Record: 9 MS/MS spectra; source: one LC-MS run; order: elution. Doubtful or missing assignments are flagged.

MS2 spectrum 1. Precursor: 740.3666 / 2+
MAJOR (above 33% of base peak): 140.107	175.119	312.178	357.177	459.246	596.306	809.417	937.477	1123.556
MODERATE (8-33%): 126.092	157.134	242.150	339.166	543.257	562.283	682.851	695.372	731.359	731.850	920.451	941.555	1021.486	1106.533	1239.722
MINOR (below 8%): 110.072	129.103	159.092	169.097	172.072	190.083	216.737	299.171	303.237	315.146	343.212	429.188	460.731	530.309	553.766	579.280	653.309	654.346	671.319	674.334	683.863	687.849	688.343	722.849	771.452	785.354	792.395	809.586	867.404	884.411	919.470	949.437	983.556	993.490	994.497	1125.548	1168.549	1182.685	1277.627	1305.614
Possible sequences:
1. DGK(prop)WQNVHFHR | fairly high
Formula: C67H94N22O17
Bonds covered: 10 of 10
Order not fixed by the main ion series: none
Peaks accounted for: 175.119 [y1], 312.178 [y2], 459.246 [y3], 596.306 [y4], 695.372 [y5], 809.417 [y6], 937.477 [y7], 1123.556 [y8], 562.283 [y8^2], 654.346 [y9^2], 682.851 [y10^2], 357.177 [b3], 543.257 [b4], 671.319 [b5], 785.354 [b6], 1021.486 [b8], 1168.549 [b9], 1305.614 [b10], 653.309 [b10^2], 579.280 [y4-NH3], 792.395 [y6-NH3], 920.451 [y7-NH3], 460.731 [y7-NH3^2], 1106.533 [y8-NH3], 553.766 [y8-NH3^2], 674.334 [y10-NH3^2], 339.166 [b3-H2O], 867.404 [b7-NH3], 993.490 [a8], 731.359 [p-H2O^2], 731.850 [p-NH3^2], 242.150 [GK(prop) internal], 315.146 [WQ internal], 429.188 [WQN internal], 110.072 [immonium H], 159.092 [immonium W]

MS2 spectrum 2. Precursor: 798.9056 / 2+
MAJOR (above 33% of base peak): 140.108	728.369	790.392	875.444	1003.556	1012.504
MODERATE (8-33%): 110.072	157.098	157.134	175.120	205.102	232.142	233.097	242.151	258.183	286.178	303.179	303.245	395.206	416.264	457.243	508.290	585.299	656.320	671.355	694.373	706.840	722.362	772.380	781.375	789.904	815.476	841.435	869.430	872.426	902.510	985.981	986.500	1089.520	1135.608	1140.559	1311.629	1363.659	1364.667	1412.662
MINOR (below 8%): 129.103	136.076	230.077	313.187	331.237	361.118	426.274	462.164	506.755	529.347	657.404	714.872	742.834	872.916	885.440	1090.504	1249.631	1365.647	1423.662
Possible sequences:
1. K(prop)TGNQHFGYLYGR | medium
2. (prop)-KTGNQHFGYLYGR | very low
Too few site-determining ions to place the modification firmly.
Peaks accounted for for the leading candidate: 175.120 [y1], 232.142 [y2], 395.206 [y3], 508.290 [y4], 671.355 [y5], 728.369 [y6], 875.444 [y7], 1012.504 [y8], 506.755 [y8^2], 1140.559 [y9], 1311.629 [y11], 656.320 [y11^2], 706.840 [y12^2], 286.178 [b2], 457.243 [b4], 585.299 [b5], 722.362 [b6], 869.430 [b7], 1089.520 [b9], 157.134 [a1], 258.183 [a2], 841.435 [a7], 789.904 [p-H2O^2], 790.392 [p-NH3^2], 110.072 [immonium H], 136.076 [immonium Y]

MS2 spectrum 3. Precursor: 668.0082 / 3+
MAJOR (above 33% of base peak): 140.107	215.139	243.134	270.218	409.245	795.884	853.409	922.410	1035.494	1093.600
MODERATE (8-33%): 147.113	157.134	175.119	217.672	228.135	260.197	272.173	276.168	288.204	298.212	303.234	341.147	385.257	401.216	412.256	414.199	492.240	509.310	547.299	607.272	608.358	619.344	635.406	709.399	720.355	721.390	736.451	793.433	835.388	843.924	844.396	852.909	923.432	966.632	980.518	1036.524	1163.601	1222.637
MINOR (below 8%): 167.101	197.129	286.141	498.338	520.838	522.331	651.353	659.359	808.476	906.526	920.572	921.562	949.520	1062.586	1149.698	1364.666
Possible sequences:
1. K(prop)INPENSKLSDLDSETR | fairly high
Formula: C83H140N24O33
Bonds covered: 13 of 16
Order not fixed by the main ion series: K1-I2, N6-S7, S14-E15
Peaks accounted for: 175.119 [y1], 276.168 [y2], 492.240 [y4], 607.272 [y5], 720.355 [y6], 835.388 [y7], 922.410 [y8], 1035.494 [y9], 1163.601 [y10], 1364.666 [y12], 795.884 [y14^2], 852.909 [y15^2], 298.212 [b2], 412.256 [b3], 509.310 [b4], 844.396 [y15-NH3^2], 949.520 [b8-H2O], 1062.586 [b9-H2O], 157.134 [a1], 270.218 [a2], 341.147 [NPE internal], 853.409 [y15^2 isotope]

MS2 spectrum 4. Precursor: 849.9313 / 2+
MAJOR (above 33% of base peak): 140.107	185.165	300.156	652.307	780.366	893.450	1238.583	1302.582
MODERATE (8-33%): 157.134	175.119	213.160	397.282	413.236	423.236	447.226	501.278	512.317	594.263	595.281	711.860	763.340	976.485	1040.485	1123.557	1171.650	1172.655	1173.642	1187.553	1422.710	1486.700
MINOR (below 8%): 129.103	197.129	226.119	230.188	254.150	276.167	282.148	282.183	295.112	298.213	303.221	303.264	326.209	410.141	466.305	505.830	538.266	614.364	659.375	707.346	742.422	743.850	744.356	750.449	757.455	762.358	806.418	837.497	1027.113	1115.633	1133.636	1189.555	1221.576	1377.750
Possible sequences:
1. VIK(prop)DFM(ox)IQGGDFTR | fairly high
Formula: C76H119N19O23S
Bonds covered: 12 of 13
Order not fixed by the main ion series: V1-I2
Peaks accounted for: 175.119 [y1], 276.167 [y2], 423.236 [y3], 538.266 [y4], 595.281 [y5], 652.307 [y6], 780.366 [y7], 893.450 [y8], 447.226 [y8^2], 1040.485 [y9], 1187.553 [y10], 1302.582 [y11], 1486.700 [y12], 743.850 [y12^2], 213.160 [b2], 397.282 [b3], 659.375 [b5], 806.418 [b6], 762.358 [y7-H2O], 763.340 [y7-NH3], 976.485 [y9-CH4SO], 1123.557 [y10-CH4SO], 1238.583 [y11-CH4SO], 1422.710 [y12-CH4SO], 711.860 [y12-CH4SO^2], 185.165 [a2], 295.112 [FM(ox) internal], 298.213 [IK(prop) internal], 300.156 [K(prop)D internal], 410.141 [DFM(ox) internal], 594.263 [K(prop)DFM(ox) internal], 744.356 [y12^2 isotope]

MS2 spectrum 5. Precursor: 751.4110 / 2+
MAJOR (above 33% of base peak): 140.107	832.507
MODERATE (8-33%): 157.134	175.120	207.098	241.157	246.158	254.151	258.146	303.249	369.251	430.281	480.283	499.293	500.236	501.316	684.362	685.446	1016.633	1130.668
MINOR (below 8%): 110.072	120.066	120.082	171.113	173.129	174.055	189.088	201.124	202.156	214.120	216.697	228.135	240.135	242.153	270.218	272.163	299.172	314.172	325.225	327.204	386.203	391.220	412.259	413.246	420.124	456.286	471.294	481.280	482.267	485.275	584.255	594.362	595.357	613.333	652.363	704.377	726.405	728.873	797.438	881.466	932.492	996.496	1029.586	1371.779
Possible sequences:
1. ATVNLLGEEK(prop)K(prop)ST | low
Peaks accounted for: 120.066 [y1], 207.098 [y2], 391.220 [y3], 704.377 [y5], 272.163 [b3], 386.203 [b4], 499.293 [b5], 189.088 [y2-H2O], 254.151 [b3-H2O], 481.280 [b5-H2O], 482.267 [b5-NH3], 594.362 [b6-H2O], 652.363 [b7-NH3], 471.294 [a5]

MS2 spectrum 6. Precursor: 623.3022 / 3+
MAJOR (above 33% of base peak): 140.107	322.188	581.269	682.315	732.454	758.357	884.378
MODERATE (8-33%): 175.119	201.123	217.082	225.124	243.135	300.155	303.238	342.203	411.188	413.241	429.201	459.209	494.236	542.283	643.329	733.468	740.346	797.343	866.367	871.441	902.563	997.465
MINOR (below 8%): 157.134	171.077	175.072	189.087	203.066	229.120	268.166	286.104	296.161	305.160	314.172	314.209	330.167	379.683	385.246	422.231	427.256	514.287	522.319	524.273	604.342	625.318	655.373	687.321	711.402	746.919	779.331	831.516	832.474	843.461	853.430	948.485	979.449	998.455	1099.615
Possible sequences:
1. TDLEK(prop)DIISDTSGDFR | fairly high
Formula: C79H126N20O32
Bonds covered: 13 of 15
Order not fixed by the main ion series: T1-D2, G13-D14
Peaks accounted for: 175.119 [y1], 322.188 [y2], 494.236 [y4], 581.269 [y5], 682.315 [y6], 797.343 [y7], 884.378 [y8], 997.465 [y9], 217.082 [b2], 330.167 [b3], 459.209 [b4], 643.329 [b5], 758.357 [b6], 379.683 [b6^2], 871.441 [b7], 305.160 [y2-NH3], 779.331 [y7-H2O], 866.367 [y8-H2O], 979.449 [y9-H2O], 625.318 [b5-H2O], 740.346 [b6-H2O], 853.430 [b7-H2O], 189.087 [a2], 175.072 [SD-CO internal], 201.123 [IS internal], 203.066 [SD internal], 225.124 [LE-H2O internal], 229.120 [DL internal], 243.135 [LE internal], 296.161 [EK(prop)-H2O internal], 300.155 [K(prop)D internal], 314.172 [EK(prop) internal], 314.209 [IIS internal], 342.203 [DII internal], 411.188 [EK(prop)D-H2O internal], 413.241 [K(prop)DI internal], 427.256 [LEK(prop) internal], 429.201 [EK(prop)D internal], 542.283 [DLEK(prop) internal]

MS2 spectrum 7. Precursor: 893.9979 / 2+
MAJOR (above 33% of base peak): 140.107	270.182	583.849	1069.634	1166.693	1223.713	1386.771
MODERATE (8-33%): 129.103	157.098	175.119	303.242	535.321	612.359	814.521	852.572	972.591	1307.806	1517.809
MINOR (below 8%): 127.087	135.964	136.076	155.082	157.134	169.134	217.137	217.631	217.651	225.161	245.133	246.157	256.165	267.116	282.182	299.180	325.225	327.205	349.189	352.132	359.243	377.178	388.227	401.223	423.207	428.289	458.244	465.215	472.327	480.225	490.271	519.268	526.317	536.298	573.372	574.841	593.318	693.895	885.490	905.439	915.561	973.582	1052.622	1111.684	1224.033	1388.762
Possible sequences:
1. GVLMYGPPGTGK(prop)TLLAR | fairly high
Formula: C81H135N21O22S
Bonds covered: 14 of 16
Order not fixed by the main ion series: G1-V2, G11-K12
Peaks accounted for: 175.119 [y1], 246.157 [y2], 359.243 [y3], 472.327 [y4], 573.372 [y5], 814.521 [y7], 915.561 [y8], 972.591 [y9], 1069.634 [y10], 535.321 [y10^2], 1166.693 [y11], 583.849 [y11^2], 1223.713 [y12], 612.359 [y12^2], 1386.771 [y13], 693.895 [y13^2], 1517.809 [y14], 157.098 [b2], 270.182 [b3], 401.223 [b4], 1052.622 [y10-NH3], 526.317 [y10-H2O^2], 574.841 [y11-H2O^2], 129.103 [a2], 885.490 [p-NH3^2], 127.087 [GP-CO internal], 155.082 [GP internal], 217.137 [LM-CO internal], 245.133 [LM internal], 352.132 [MYG internal], 465.215 [LMYG internal], 136.076 [immonium Y]

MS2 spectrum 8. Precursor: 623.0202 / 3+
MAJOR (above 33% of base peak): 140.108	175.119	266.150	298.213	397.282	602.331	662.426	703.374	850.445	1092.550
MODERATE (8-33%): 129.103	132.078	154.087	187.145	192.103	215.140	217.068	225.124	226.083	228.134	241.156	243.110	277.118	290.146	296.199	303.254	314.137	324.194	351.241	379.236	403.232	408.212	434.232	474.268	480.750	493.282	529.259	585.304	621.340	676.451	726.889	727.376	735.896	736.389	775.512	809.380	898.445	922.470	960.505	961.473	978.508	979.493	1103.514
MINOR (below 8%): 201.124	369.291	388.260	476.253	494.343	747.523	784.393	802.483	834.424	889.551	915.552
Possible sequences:
1. LK(prop)VPPAINQFTQALDR | fairly high
Formula: C85H139N23O24
Bonds covered: 14 of 15
Order not fixed by the main ion series: L1-K2
Peaks accounted for: 175.119 [y1], 290.146 [y2], 403.232 [y3], 474.268 [y4], 602.331 [y5], 703.374 [y6], 850.445 [y7], 978.508 [y8], 1092.550 [y9], 735.896 [y13^2], 298.213 [b2], 397.282 [b3], 494.343 [b4], 296.199 [b5^2], 662.426 [b6], 775.512 [b7], 388.260 [b7^2], 889.551 [b8], 585.304 [y5-NH3], 960.505 [y8-H2O], 961.473 [y8-NH3], 480.750 [y8-H2O^2], 726.889 [y13-H2O^2], 727.376 [y13-NH3^2], 369.291 [a3], 228.134 [IN internal], 243.110 [NQ internal], 266.150 [PPA internal], 379.236 [PPAI internal], 493.282 [PPAIN internal], 621.340 [PPAINQ internal]

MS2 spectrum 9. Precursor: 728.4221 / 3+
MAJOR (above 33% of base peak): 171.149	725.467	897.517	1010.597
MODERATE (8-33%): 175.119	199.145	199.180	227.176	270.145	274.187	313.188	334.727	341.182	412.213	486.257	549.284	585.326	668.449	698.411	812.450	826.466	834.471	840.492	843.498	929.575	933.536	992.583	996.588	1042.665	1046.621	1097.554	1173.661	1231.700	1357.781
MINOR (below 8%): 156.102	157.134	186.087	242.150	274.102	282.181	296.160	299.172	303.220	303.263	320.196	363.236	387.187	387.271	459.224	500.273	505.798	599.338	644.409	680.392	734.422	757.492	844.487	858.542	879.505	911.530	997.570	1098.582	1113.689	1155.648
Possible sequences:
1. VVGSELIQK(prop)YLGDGPK(prop)LVR | fairly high
Formula: C100H167N25O29
Bonds covered: 13 of 18
Order not fixed by the main ion series: G3-L6, P15-K16
Peaks accounted for: 175.119 [y1], 274.187 [y2], 387.271 [y3], 668.449 [y5], 334.727 [y5^2], 725.467 [y6], 363.236 [y6^2], 840.492 [y7], 897.517 [y8], 1357.781 [y11], 199.145 [b2], 585.326 [b6], 698.411 [b7], 826.466 [b8], 1010.597 [b9], 505.798 [b9^2], 1173.661 [b10], 879.505 [y8-H2O], 734.422 [y12-H2O^2], 680.392 [b7-H2O], 992.583 [b9-H2O], 1155.648 [b10-H2O], 171.149 [a2], 199.180 [LI-CO internal], 227.176 [LI internal], 242.150 [IQ internal], 274.102 [GSE internal], 282.181 [PK(prop) internal], 313.188 [QK(prop) internal], 387.187 [GSEL internal]

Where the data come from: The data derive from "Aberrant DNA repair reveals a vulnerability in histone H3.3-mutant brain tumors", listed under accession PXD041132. The biological material was derived from Homo sapiens. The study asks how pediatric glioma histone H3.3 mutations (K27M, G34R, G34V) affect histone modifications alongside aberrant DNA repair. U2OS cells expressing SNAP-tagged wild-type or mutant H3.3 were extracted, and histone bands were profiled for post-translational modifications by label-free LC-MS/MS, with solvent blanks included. The sample: strain: U2OS; material: cells (histone gel bands from total extract). Digestion: trypsin. For these measurements the instrument was Q Exactive HF and fragmentation was done by HCD.